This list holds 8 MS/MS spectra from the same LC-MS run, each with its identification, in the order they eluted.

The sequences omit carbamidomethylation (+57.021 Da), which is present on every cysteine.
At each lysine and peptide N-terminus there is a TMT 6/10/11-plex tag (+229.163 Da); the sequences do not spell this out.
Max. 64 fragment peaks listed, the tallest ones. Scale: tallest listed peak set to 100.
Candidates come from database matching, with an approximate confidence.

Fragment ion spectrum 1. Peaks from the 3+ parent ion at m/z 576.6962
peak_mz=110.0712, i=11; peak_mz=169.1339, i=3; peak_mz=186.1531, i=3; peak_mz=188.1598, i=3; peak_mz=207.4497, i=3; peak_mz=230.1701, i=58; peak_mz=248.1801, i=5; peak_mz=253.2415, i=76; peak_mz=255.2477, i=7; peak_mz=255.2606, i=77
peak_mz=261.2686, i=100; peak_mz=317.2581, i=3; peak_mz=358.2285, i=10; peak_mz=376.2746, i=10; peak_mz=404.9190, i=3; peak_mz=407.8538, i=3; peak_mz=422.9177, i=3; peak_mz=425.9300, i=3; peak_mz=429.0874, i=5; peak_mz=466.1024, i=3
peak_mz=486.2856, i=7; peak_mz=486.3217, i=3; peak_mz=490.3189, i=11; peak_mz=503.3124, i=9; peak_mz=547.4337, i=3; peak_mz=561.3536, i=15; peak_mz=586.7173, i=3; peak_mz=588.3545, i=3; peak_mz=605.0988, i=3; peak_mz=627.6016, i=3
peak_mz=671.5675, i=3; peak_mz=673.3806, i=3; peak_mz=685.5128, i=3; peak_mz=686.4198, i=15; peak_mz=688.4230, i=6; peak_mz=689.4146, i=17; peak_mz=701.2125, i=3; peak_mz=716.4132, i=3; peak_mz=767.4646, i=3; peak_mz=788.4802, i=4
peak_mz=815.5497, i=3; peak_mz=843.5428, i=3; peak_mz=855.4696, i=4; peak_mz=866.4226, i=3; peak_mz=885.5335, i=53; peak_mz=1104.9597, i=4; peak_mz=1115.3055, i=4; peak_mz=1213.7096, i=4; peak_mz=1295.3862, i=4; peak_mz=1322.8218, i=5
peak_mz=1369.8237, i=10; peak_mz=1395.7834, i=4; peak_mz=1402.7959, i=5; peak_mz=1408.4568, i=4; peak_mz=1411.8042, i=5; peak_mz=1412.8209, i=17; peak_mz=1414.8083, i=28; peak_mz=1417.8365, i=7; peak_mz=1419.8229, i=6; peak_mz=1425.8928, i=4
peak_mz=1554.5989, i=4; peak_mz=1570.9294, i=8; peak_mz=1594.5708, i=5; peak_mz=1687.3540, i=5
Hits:
#1 QQKPVQANK: very strong, 99%
Fragment matches:
m/z 230.1701: whole tag
m/z 885.5335: y6
m/z 689.4146: y4
m/z 561.3536: y3
m/z 490.3189: y2
m/z 376.2746: y1
m/z 358.2285: b1
m/z 486.2856: b2
m/z 788.4802: y5
m/z 815.5497: a3
m/z 843.5428: b3

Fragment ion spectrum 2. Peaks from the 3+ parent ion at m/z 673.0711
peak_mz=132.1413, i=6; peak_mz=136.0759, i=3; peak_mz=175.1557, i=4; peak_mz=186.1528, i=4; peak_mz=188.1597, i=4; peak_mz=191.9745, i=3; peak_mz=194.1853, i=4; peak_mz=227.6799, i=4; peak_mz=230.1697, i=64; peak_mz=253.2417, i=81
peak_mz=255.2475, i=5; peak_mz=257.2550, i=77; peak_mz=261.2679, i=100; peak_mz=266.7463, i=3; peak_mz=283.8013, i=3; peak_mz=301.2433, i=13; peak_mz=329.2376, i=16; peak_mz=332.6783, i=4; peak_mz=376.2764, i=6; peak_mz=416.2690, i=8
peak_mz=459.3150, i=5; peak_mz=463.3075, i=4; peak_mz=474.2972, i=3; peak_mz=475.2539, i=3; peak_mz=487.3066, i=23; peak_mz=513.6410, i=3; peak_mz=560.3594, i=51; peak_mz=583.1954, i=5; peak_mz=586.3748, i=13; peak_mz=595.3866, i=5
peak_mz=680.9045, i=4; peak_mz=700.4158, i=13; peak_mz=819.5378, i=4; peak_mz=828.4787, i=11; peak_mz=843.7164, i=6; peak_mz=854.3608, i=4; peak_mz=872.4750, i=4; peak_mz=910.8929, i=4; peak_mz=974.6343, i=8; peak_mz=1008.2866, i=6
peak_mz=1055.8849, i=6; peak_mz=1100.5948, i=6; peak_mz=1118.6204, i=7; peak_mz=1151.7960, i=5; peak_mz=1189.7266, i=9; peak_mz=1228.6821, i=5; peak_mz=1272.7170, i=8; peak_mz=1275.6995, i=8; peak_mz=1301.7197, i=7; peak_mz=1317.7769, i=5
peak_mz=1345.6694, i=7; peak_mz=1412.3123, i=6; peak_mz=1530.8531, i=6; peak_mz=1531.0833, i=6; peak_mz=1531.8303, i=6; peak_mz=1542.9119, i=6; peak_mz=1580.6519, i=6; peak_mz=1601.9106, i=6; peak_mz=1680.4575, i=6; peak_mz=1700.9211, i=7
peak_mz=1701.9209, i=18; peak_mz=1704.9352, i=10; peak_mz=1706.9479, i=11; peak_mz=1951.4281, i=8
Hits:
#1 VSAVNQGGTGKPSK: very strong, 99%
Fragment matches:
m/z 230.1697: whole tag
m/z 560.3594: y3
m/z 487.3066: b3
m/z 329.2376: b1
m/z 586.3748: b4
m/z 301.2433: a1
m/z 700.4158: b5
m/z 828.4787: b6
m/z 1189.7266: y8
m/z 416.2690: b2
m/z 974.6343: y5
m/z 376.2764: y1
m/z 1100.5948: b10
m/z 1601.9106: y12
m/z 459.3150: y4^2
m/z 1317.7769: y9
m/z 463.3075: y2

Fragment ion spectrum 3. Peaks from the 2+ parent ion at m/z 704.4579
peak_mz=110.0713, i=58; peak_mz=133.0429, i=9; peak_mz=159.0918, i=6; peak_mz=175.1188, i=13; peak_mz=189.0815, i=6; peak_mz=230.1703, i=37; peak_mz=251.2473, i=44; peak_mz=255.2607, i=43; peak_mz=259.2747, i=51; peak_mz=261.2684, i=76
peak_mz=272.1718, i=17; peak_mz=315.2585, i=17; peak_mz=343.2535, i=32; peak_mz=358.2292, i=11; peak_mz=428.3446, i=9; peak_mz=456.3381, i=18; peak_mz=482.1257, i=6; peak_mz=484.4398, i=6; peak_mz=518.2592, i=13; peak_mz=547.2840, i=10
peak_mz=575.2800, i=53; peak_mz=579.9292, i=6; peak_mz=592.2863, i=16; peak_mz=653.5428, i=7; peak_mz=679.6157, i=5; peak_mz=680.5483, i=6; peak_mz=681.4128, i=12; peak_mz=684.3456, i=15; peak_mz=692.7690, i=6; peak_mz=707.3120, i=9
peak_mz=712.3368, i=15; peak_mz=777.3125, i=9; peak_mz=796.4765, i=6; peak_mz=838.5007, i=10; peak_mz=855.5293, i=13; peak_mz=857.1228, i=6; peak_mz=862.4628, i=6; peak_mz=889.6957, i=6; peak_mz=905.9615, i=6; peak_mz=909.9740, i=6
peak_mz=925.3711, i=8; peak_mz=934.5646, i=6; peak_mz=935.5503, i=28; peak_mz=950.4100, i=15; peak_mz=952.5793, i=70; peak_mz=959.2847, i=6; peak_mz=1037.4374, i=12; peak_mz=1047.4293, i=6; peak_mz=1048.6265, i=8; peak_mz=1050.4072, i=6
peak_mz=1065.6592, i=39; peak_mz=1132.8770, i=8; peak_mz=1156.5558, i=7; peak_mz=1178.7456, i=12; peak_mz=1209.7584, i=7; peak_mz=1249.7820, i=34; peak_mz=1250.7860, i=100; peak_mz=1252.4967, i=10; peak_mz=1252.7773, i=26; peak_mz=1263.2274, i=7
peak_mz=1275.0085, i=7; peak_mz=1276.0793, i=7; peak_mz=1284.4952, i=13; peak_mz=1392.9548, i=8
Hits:
#1 ILPPKEPR: strong, 95%
Fragment matches:
m/z 952.5793: y6
m/z 1065.6592: y7
m/z 230.1703: whole tag
m/z 343.2535: b1
m/z 935.5503: y6-17
m/z 456.3381: b2
m/z 272.1718: y2
m/z 315.2585: a1
m/z 855.5293: y5
m/z 175.1188: y1
m/z 681.4128: PPKE internal
m/z 838.5007: y5-17
m/z 428.3446: a2
m/z 1048.6265: y7-17
m/z 934.5646: y6-18

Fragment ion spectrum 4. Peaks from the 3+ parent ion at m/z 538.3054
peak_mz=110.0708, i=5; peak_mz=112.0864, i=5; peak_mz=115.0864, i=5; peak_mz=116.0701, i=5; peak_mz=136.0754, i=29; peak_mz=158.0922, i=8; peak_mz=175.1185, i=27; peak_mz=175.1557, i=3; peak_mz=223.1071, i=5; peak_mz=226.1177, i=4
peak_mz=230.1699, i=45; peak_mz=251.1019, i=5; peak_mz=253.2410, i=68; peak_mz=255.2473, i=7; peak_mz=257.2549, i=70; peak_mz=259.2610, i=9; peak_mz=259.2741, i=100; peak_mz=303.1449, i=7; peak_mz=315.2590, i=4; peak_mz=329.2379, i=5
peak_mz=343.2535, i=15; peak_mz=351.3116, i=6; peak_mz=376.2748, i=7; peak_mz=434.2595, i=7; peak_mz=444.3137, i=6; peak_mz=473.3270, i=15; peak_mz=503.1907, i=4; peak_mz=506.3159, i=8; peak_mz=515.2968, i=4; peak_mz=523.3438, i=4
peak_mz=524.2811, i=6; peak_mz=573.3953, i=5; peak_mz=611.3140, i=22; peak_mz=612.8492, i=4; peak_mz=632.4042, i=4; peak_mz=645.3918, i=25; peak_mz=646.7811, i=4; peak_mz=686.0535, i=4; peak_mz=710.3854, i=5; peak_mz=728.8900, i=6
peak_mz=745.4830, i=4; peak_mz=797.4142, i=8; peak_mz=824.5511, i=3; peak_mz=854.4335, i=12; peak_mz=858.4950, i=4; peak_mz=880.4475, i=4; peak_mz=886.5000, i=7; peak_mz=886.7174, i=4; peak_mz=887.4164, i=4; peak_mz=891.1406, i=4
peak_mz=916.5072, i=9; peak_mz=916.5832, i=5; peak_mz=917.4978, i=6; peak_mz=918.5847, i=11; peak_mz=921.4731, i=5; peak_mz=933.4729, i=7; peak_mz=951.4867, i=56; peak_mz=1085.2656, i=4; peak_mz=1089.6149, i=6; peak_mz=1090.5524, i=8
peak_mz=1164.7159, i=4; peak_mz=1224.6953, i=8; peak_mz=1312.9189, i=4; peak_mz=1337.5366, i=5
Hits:
#1 LYRPGSVSYVSR: very strong, 99%
Fragment matches:
m/z 951.4867: y9
m/z 230.1699: whole tag
m/z 136.0754: Imm-Y
m/z 175.1185: y1
m/z 645.3918: b3-17
m/z 611.3140: y5
m/z 343.2535: b1
m/z 854.4335: y8
m/z 797.4142: y7
m/z 158.0922: y1-17
m/z 1090.5524: y10-17
m/z 506.3159: b2
m/z 933.4729: y9-18
m/z 886.5000: b6-17
m/z 524.2811: y4
m/z 1089.6149: b8
m/z 710.3854: y6
m/z 112.0864: Imm-R-17
m/z 315.2590: a1

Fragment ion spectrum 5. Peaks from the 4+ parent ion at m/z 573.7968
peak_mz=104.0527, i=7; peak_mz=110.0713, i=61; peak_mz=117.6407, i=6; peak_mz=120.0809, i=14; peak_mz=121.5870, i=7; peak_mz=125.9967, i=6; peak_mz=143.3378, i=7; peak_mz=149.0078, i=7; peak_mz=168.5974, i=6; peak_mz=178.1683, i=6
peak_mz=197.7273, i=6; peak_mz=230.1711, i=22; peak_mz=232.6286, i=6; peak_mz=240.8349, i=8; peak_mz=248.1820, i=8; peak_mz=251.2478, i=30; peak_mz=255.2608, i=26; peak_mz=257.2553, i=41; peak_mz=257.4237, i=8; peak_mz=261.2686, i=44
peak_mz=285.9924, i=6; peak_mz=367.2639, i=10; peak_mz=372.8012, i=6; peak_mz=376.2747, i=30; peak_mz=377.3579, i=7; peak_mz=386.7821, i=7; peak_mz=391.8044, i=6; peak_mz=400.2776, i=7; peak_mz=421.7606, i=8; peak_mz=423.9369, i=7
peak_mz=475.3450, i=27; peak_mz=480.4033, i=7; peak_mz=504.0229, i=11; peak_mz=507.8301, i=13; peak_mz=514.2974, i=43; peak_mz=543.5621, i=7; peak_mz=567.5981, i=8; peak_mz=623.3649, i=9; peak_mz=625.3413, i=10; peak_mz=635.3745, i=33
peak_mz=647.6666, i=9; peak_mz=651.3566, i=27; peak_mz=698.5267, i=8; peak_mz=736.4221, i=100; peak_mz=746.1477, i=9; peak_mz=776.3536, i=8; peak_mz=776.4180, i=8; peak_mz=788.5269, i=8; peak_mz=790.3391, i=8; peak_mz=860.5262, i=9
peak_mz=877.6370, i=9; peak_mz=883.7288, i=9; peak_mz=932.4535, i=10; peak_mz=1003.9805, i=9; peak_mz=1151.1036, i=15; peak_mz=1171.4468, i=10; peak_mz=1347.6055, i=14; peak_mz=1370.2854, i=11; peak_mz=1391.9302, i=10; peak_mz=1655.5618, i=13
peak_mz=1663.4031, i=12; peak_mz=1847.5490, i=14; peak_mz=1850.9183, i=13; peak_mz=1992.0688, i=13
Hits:
#1 FHHFFGDDNPITCVK: strong, 90%
Fragment matches:
m/z 736.4221: y4
m/z 110.0713: Imm-H
m/z 514.2974: b2
m/z 635.3745: y3
m/z 376.2747: y1
m/z 475.3450: y2
m/z 651.3566: b3
m/z 230.1711: whole tag
m/z 120.0809: Imm-F
m/z 623.3649: a3

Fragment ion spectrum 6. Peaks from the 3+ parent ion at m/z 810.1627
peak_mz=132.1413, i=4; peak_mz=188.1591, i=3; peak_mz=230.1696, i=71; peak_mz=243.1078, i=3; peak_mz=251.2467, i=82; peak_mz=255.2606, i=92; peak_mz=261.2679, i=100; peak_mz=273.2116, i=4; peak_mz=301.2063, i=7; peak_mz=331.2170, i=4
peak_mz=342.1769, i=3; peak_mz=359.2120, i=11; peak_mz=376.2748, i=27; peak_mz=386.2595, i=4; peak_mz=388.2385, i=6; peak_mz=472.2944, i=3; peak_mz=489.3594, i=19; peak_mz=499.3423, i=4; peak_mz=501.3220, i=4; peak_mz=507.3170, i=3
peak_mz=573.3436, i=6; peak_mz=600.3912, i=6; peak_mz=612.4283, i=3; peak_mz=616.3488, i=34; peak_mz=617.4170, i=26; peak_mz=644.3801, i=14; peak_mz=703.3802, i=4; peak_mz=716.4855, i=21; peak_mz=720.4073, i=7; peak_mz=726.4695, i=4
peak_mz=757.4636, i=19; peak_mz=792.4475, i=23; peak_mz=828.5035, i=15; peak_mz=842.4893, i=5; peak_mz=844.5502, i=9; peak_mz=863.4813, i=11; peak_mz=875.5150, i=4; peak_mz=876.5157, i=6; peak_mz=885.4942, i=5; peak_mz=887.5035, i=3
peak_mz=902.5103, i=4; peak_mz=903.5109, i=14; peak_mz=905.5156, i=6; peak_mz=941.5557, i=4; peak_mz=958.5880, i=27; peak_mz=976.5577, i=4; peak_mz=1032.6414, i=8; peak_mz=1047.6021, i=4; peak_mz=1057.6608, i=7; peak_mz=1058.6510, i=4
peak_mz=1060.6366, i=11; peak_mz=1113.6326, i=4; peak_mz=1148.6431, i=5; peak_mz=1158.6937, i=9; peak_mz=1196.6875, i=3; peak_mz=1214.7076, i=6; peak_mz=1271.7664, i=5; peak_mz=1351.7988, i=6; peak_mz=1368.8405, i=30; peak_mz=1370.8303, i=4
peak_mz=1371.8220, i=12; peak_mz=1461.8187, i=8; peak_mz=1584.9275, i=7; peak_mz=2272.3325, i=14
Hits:
#1 ASLDSKPLTVNQVQLK: very strong, 99%
Fragment matches:
m/z 230.1696: whole tag
m/z 616.3488: b4
m/z 1368.8405: y10
m/z 958.5880: y6
m/z 376.2748: y1
m/z 617.4170: y3
m/z 716.4855: y4
m/z 489.3594: y2
m/z 1371.8220: b9
m/z 1060.6366: b6
m/z 1158.6937: y8
m/z 844.5502: y5
m/z 1032.6414: a6
m/z 1584.9275: b11
m/z 1057.6608: y7
m/z 301.2063: b1
m/z 388.2385: b2
m/z 600.3912: y3-17
m/z 703.3802: b5
m/z 501.3220: b3
m/z 273.2116: a1
m/z 941.5557: y6-17
m/z 342.1769: VNQ internal
Looks chimeric with: EITALAPSTMK, charge 2, m/z 810.48; its peaks: b2 472.2944, y2 507.3170, b3 573.3436, b4 644.3801, b5 757.4636, y5 792.4475, b6 828.5035, y6 863.4813, y8 1047.6021, b9 1113.6326

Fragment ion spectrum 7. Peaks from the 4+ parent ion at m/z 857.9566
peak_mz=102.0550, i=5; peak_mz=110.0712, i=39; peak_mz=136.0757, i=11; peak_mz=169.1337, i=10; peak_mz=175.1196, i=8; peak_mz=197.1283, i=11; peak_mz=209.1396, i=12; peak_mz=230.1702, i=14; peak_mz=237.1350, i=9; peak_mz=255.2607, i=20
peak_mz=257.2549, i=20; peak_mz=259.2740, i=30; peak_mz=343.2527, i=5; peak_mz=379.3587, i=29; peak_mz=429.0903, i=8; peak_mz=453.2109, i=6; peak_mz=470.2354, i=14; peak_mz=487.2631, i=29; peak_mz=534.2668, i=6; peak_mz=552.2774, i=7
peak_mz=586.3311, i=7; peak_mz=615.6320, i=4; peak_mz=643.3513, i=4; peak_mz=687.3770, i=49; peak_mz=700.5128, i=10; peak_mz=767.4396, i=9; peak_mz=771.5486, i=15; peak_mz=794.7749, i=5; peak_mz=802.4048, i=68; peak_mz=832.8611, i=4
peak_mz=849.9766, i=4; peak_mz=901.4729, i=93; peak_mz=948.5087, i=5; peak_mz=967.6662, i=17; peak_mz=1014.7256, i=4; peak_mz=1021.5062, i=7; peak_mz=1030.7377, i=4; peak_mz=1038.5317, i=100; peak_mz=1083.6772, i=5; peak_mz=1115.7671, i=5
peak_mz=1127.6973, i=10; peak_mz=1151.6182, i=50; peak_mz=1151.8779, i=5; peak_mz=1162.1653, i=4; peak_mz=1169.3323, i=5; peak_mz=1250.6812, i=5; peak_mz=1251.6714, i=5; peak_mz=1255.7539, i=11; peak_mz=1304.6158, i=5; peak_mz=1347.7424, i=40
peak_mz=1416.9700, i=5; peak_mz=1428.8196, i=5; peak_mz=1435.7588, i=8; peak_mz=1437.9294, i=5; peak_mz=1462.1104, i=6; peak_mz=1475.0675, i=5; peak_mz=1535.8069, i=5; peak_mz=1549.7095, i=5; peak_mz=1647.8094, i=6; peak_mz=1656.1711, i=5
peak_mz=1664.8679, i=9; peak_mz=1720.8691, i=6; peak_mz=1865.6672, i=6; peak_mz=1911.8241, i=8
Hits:
#1 LKAPVCQGYGMTETSPVIHVDTVPNTR: very strong, 99%
Fragment matches:
m/z 1038.5317: y9
m/z 901.4729: y8
m/z 802.4048: y7
m/z 1151.6182: y10
m/z 687.3770: y6
m/z 1347.7424: y12
m/z 110.0712: Imm-H
m/z 487.2631: y4
m/z 967.6662: b5
m/z 771.5486: b3
m/z 230.1702: whole tag
m/z 470.2354: y4-17
m/z 209.1396: HV-28 internal
m/z 136.0757: Imm-Y
m/z 197.1283: PV internal
m/z 1255.7539: b7
m/z 700.5128: b2
m/z 169.1337: PV-28 internal
m/z 1127.6973: b6
m/z 1664.8679: y15
m/z 237.1350: HV internal
m/z 175.1196: y1
m/z 1021.5062: y9-17
m/z 586.3311: y5
m/z 1647.8094: y15-17
m/z 453.2109: HVDT internal
m/z 1250.6812: y11
m/z 343.2527: b1
m/z 1535.8069: y14
m/z 102.0550: Imm-E
m/z 948.5087: b22^3

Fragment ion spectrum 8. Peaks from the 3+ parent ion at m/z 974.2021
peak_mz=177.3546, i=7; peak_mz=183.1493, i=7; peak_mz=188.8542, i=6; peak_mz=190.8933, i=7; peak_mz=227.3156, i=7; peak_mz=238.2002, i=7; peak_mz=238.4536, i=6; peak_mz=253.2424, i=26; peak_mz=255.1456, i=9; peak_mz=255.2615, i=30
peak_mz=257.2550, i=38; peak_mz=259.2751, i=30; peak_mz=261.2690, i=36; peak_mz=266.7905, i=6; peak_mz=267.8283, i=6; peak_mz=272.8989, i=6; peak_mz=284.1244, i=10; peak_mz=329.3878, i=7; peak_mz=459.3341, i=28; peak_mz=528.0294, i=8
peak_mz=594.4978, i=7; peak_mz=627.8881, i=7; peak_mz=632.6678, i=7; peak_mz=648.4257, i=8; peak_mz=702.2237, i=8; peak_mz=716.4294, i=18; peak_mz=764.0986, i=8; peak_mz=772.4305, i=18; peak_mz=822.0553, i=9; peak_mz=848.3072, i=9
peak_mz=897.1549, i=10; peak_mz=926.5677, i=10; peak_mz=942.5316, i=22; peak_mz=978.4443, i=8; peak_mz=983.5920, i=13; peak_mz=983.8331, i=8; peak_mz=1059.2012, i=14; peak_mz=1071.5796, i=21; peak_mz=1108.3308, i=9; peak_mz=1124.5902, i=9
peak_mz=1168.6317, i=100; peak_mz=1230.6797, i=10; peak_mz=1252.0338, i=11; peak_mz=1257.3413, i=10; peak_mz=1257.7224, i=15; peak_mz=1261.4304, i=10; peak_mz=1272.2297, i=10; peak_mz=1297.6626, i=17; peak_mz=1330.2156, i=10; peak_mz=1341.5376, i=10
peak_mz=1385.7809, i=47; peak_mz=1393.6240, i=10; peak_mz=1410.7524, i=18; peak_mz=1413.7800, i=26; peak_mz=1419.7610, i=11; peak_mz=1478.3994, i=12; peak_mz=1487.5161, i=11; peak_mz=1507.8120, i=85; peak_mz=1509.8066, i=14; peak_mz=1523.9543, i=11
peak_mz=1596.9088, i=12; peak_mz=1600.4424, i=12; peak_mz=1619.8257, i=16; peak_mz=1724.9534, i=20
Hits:
#1 FSLRPIGPGMQPLEPEGIQTGTLPR: strong, 90%
Fragment matches:
m/z 1168.6317: y11
m/z 1507.8120: y14
m/z 1385.7809: a11
m/z 1413.7800: b11
m/z 942.5316: y9
m/z 1071.5796: y10
m/z 1410.7524: y13
m/z 716.4294: b4-17
m/z 772.4305: y7
m/z 1297.6626: y12
m/z 983.5920: b7-17
m/z 926.5677: b6-17
m/z 284.1244: PEG internal
m/z 255.1456: y2-17

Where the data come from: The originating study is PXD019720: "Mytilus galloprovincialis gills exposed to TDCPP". The sample was obtained from Mytilus galloprovincialis. The sample: run type: fraction series; material: gills; mixed conditions: control, solvent control (acetone) and TDCPP 10 µg/L at 7 and 28 days; extract: high pH reversed-phase peptide fraction; fraction: fraction 7. The peptides come from proteins digested with trypsin. Recorded on LTQ Orbitrap Elite.